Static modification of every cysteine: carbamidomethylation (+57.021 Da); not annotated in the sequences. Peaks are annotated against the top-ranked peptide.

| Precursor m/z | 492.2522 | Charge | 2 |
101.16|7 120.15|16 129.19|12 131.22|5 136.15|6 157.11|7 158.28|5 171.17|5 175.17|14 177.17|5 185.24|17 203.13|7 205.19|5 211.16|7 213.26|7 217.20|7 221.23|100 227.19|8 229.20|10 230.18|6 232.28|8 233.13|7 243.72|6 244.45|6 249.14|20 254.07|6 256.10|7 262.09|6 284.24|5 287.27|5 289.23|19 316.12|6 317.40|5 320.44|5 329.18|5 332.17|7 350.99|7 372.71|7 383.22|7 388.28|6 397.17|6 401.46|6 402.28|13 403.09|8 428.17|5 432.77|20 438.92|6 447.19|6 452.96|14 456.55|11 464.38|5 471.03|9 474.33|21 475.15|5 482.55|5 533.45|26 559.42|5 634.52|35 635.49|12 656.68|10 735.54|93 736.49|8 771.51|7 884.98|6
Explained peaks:
175.17 → y1
232.28 → y2
289.23 → y3
402.28 → y4
533.45 → y5
634.52 → y6
735.54 → y7
249.14 → b2
157.11 → y1-H2O
432.77 → y8-H2O++
332.17 → b3-H2O
221.23 → a2
120.15 → imm. F
635.49 → y6 13C
736.49 → y7 13C
Likeliest peptide: TFTTMLGGR
Probability: 99%
Bond coverage: 7 of 8
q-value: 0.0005
Protein: Polyribonucleotide nucleotidyltransferase (pnp, Q9RSR1)
Species: Deinococcus radiodurans

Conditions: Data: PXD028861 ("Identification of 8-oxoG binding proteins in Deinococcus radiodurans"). Organism(s): Deinococcus radiodurans R1 = ATCC 13939 = DSM 20539. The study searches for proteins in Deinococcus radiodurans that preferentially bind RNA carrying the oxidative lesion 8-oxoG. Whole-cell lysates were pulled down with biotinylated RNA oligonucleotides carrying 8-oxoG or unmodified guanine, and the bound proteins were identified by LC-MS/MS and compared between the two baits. Experimental condition: strain: R1 (ATCC 13939); material: whole-cell lysate; genotype: wild type; treatment: 8-oxoG-modified RNA bait; medium: TGY; time: harvested at OD600 0.8; extract: RNA affinity pull-down eluate. Protease used: trypsin. Note that fragmentation was by HCD. Expect fragment mass errors of up to 0.5 m/z.